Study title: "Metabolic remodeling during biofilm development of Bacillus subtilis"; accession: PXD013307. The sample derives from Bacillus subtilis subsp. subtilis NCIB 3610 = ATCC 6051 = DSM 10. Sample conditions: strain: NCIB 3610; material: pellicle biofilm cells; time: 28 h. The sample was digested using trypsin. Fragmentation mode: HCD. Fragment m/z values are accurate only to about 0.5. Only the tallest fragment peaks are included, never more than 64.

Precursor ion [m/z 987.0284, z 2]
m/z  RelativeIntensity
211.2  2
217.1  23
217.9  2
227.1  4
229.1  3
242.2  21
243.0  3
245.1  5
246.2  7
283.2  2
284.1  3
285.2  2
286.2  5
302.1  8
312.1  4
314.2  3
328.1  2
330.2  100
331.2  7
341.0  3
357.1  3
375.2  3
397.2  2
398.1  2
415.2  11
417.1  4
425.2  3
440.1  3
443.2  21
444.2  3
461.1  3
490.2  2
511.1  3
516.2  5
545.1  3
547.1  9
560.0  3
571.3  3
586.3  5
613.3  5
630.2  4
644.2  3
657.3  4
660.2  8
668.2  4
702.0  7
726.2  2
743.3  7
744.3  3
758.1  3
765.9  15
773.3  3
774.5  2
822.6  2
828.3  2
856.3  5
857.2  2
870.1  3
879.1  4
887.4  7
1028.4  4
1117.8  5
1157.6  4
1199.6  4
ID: TDLLKPGMMVNLLGDEVK [99%]
Share of listed intensity explained: 60%
Bond coverage: 13 of 17
Taxon: Bacillus subtilis
Observed mass: 1972.042 Da
Order taken from the database: T1-D2, G7-M8, M9-V10, V17-K18
Peak labels: 217.1: b2 | 229.1: y2-NH3 | 246.2: y2 | 302.1: a3 | 312.1: b3-H2O | 330.2: b3 | 357.1: y3-H2O | 375.2: y3 | 415.2: a4 | 425.2: b4-H2O | 443.2: b4 | 444.2: b4 iso1 | 490.2: y4 | 547.1: y5 | 571.3: b5 | 660.2: y6 | 668.2: b6 | 765.9: y14(2+) | 773.3: y7 | 774.5: y7 iso1 | 856.3: b8 | 857.2: b8 iso1 | 887.4: y8